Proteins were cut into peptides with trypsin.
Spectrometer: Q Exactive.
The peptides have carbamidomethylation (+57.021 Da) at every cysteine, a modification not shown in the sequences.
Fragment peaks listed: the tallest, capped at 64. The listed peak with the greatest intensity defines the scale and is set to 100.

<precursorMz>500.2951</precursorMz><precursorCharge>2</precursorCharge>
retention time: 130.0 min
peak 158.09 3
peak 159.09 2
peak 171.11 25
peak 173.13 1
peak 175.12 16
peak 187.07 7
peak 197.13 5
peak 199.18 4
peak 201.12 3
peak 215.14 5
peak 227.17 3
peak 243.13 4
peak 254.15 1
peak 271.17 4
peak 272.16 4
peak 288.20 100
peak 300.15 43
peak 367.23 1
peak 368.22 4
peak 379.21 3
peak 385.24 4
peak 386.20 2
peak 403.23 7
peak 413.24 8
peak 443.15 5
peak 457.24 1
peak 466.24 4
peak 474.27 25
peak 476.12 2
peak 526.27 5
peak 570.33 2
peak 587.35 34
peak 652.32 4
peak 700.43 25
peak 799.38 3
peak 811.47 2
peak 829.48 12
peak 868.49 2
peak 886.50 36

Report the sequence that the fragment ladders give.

The 2+ precursor ion, m/z 500.2951, has neutral mass 998.576 Da.

The y ladder begins at 19.018 (water plus a proton) and is read from the C-terminus:
y1 175.12: +156.10 = R
y2 288.20: +113.08 = L/I
y3 403.23: +115.03 = D
y4 474.27: +71.04 = A
y5 587.35: +113.08 = L/I
y6 700.43: +113.08 = L/I
y7 829.48: +129.05 = E
y8 886.50: +57.02 = G
From the last y ion to the intact peptide (MH+): 113.08 = L/I

Reading the b ions from the N-terminus, with a proton (1.007) as the start:
b2 171.11: +170.10 = tentatively A + V, or G + L/I, order unknown
b3 300.15: +129.04 = E
b4 413.24: +113.09 = L/I

Calculated mass 998.576 Da; matched peptide LGELLADIR. The mass differences alone cannot distinguish L from I.

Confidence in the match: very strong
Fragment matches:
y1 175.12
y2 288.20
y3 403.23
y4 474.27
y5 587.35
y6 700.43
y7 829.48
y8 886.50
b2 171.11
b3 300.15
b4 413.24
y1-NH3 158.09
y2-NH3 271.17
y3-NH3 386.20
y4-NH3 457.24
y5-NH3 570.33
y7-H2O 811.47
y8-H2O 868.49
a3 272.16
a4 385.24
internal GE 187.07
internal LL-CO 199.18
internal EL-CO 215.14
internal LL 227.17
internal EL 243.13